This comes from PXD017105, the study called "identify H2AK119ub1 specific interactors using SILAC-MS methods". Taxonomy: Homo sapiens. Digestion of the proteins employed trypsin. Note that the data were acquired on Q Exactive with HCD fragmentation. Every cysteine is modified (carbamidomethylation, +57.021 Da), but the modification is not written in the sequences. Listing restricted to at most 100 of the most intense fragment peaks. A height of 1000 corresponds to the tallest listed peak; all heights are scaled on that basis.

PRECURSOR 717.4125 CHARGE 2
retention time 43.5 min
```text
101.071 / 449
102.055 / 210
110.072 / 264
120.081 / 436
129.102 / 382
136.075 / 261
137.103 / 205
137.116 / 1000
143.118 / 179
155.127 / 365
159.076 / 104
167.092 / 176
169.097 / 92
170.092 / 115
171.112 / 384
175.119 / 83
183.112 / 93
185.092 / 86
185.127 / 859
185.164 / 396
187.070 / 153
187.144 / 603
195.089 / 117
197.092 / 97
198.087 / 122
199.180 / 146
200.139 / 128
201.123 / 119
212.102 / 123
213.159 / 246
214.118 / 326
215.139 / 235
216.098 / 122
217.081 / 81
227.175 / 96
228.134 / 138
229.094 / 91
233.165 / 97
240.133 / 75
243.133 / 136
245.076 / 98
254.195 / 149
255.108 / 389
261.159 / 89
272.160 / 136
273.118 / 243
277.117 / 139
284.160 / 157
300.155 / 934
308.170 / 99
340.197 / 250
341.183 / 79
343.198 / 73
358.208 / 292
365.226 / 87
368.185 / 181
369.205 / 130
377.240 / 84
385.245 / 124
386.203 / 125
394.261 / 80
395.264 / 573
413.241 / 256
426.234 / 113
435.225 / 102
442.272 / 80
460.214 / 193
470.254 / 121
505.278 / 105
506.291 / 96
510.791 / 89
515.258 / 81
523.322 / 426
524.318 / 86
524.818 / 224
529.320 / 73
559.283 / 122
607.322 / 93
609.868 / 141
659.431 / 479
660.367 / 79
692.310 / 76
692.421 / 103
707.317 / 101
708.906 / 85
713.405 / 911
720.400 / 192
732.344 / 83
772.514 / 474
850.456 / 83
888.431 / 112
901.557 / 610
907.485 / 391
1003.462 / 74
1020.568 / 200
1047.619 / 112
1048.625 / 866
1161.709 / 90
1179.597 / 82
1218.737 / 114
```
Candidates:
1) GGTGLFELK(+8)QPLR(+10) (0.99)
Chemical formula: C52[13C]12H106N12[15N]6O18
Monoisotopic mass: 1432.8157 Da
Precursor error: -3.7 ppm
Explained intensity: 36%
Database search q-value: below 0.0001
Order not fixed by the main ion series: G1-T3, P11-L12
Identified fragments: y1 +R(+10) = 185.127, y3 +PL = 395.264, y4 +Q = 523.322, y5 +K(+8) = 659.431, y6 +L = 772.514, y7 +E = 901.557, y8 +F = 1048.625, y8++ = 524.818, y9 +L = 1161.709, y10 +G = 1218.737, y10++ = 609.868, b3 +GGT = 216.098, b4 +G = 273.118, b5 +L = 386.203, y4-NH3 = 506.291, y7-H2O++ = 442.272, b3-H2O = 198.087, b4-H2O = 255.108, b6-H2O = 515.258, a5 = 358.208, parent-NH3++ = 708.906, int. TGL = 272.160, imm(Q) = 101.071, imm(E) = 102.055, imm(F) = 120.081